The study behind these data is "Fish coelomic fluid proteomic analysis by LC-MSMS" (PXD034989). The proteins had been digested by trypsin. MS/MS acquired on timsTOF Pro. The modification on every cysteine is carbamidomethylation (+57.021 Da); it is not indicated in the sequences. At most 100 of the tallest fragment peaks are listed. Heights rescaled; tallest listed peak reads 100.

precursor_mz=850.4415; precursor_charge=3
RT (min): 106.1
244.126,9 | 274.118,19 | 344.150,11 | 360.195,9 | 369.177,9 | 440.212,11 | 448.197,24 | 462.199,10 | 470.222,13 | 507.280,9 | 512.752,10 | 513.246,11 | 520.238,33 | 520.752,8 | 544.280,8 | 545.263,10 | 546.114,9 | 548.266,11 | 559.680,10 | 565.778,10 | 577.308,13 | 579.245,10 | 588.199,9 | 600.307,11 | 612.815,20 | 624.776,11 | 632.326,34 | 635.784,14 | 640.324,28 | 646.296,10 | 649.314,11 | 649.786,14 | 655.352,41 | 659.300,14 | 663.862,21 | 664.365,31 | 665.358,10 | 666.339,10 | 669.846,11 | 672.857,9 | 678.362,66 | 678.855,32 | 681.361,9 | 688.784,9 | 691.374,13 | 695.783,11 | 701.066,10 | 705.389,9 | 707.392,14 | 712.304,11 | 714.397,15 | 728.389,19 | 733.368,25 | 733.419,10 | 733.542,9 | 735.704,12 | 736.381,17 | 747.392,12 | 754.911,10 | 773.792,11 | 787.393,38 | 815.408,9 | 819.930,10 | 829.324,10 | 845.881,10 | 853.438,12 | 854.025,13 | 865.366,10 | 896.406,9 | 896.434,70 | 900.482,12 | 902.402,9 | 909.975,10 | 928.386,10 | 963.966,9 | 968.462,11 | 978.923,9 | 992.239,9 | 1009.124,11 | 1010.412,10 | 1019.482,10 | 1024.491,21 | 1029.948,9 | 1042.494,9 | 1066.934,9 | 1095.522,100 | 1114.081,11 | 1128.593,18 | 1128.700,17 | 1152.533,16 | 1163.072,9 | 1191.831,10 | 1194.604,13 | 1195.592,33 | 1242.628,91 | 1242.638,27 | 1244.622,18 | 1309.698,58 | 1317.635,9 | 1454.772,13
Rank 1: KDPEGLFLLDNIVAQYTIAEDGK - high, 99%
Elemental formula: C115H181N27O38 | Monoisotopic mass: 2548.3061 Da | Precursor error: -1.3 ppm | Source protein: Plasma retinol-binding protein II (rbp4, A0A8C9X4P9) | Measured neutral mass: 2548.303 Da | Residues the ladder does not order: K1-D2, P3-E4, G5-L6, I18-A19, E20-K23
What each peak is: 448.197 y4, 632.326 y6, 733.368 y7, 896.434 y8, 1024.491 y9, 512.752 y9++, 1095.522 y10, 548.266 y10++, 1194.604 y11, 244.126 b2, 470.222 b4, 640.324 b6, 787.393 b7, 900.482 b8, 507.280 b9++, 1128.593 b10, 1242.638 b11, 678.362 b12++, 1454.772 b13, 440.212 y8-NH3++, 612.815 b11-H2O++, 669.846 b12-NH3++, 754.911 b14-NH3++